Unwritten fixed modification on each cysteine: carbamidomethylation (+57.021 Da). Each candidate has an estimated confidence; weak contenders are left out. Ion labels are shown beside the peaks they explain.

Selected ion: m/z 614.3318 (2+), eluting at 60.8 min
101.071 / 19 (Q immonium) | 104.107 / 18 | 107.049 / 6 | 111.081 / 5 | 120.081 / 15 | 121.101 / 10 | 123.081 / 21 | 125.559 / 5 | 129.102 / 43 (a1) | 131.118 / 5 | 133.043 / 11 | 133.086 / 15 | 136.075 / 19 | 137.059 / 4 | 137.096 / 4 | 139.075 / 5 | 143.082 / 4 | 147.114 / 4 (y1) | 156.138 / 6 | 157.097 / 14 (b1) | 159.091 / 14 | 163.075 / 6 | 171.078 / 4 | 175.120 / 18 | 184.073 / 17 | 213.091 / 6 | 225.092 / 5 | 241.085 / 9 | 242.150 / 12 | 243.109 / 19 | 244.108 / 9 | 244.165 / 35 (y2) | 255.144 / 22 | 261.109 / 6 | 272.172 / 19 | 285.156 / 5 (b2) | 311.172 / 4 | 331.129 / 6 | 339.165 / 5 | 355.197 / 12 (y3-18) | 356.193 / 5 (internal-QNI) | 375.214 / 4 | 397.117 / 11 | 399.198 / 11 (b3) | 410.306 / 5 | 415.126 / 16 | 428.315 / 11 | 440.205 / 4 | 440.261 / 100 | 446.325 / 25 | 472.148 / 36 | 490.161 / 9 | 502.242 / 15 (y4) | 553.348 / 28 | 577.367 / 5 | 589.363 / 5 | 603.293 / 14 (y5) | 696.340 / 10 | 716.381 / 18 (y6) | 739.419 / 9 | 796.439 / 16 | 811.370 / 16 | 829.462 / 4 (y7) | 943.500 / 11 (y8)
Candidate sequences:
- [Carbamyl]-IQNILTEEPK: fairly high, 90%
PTMs: carbamylation on the N-terminus | Molecular formula: C53H90N14O19 | Calculated mass: 1226.6507 Da | Precursor error: -1.3 ppm | Intensity explained: 25% | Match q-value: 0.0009 | Species: Homo sapiens | Stretches of unproven order: none

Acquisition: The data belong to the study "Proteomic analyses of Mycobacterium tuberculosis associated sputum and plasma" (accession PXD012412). Organisms in this study: Mycobacterium tuberculosis and Homo sapiens. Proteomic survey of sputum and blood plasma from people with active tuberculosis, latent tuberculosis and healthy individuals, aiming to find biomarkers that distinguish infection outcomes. Recorded for this sample: material: blood plasma; extract: FASP tryptic digest. Proteolysis: trypsin. Instrument: Q Exactive, HCD.